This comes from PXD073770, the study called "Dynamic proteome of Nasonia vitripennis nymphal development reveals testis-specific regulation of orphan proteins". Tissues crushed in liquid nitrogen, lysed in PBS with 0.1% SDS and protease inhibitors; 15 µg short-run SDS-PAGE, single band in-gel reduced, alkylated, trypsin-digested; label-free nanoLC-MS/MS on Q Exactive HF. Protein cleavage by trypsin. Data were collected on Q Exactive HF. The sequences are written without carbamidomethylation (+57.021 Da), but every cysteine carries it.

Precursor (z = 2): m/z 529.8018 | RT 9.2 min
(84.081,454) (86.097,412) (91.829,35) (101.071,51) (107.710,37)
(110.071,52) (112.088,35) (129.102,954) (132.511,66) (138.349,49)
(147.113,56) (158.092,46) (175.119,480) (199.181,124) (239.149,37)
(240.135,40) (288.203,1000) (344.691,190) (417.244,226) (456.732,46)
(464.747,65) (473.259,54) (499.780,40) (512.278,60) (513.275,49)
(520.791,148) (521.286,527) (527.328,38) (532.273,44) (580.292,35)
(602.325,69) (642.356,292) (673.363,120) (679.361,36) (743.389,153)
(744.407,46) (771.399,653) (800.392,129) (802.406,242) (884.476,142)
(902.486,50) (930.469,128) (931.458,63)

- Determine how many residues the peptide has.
  It contains 8 residues.

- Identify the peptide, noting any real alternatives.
  IKERDEIR (confident, 99%)

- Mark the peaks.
  84.08 [immonium K-NH3], 86.10 [immonium L/I], 112.09 [immonium R-NH3], 158.09 [y(1)-NH3], 175.12 [y(1)], 288.20 [y(2)], 344.69 [y(5)++], 417.24 [y(3)], 464.75 [y(7)-NH3++], 473.26 [y(7)++], 520.79 [precursor-H2O++], 521.29 [precursor-NH3++], 527.33 [b(4)], 532.27 [y(4)], 642.36 [b(5)], 771.40 [b(6)], 800.39 [y(6)-NH3], 884.48 [b(7)]
Another precursor seems to contribute: KQEAAEINR [z=2] - 602.33 [y(5)], 673.36 [y(6)], 802.41 [y(7)], 930.47 [y(8)]